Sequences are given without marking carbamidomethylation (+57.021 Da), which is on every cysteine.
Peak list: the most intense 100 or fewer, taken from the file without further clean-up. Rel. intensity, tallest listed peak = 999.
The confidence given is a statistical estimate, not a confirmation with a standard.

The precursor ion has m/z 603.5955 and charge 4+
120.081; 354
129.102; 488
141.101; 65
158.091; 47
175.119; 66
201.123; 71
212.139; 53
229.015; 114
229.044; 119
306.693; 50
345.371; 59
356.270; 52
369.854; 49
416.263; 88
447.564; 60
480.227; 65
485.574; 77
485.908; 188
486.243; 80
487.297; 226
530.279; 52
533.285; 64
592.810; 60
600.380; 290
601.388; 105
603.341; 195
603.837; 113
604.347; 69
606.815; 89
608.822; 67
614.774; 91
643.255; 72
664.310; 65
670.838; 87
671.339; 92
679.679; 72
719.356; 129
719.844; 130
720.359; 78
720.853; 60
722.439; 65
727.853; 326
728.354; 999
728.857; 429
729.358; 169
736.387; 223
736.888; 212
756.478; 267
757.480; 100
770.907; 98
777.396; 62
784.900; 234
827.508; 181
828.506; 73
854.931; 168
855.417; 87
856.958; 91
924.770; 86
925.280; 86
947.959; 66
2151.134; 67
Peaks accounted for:
- y1 +R, 175.119
- y3 +LQ, 416.263
- y4 +A, 487.297
- y5 +L, 600.380
- y7 +GV, 756.478
- y8 +A, 827.508
- b14++, 736.387
- b17++ +LAG, 856.958
- y1-NH3, 158.091
- b2-H2O, 212.139
- y5 iso1, 601.388
- b14++ iso1, 736.888
- y7 iso1, 757.480
- y8 iso1, 828.506
Candidates: {"KTKVIESTQGLGNDLAGVLALQR": 0.90}
Monoisotopic mass: 2410.3544 Da
Matched intensity: 24%
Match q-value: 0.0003
Protein: Spectrin beta chain, non-erythrocytic 2 (SPTBN2, O15020)
Species: Homo sapiens

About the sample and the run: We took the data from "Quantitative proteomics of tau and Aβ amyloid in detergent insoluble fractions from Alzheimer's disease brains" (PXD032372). Sampled organism(s): Homo sapiens. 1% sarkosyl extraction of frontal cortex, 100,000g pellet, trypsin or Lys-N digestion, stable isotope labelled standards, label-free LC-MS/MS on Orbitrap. Sample conditions: material: frontal cortex; clinical group: Alzheimer's disease. Protein digestion was performed with Lys-N. Spectra were acquired by HCD fragmentation; the instrument was Orbitrap Eclipse.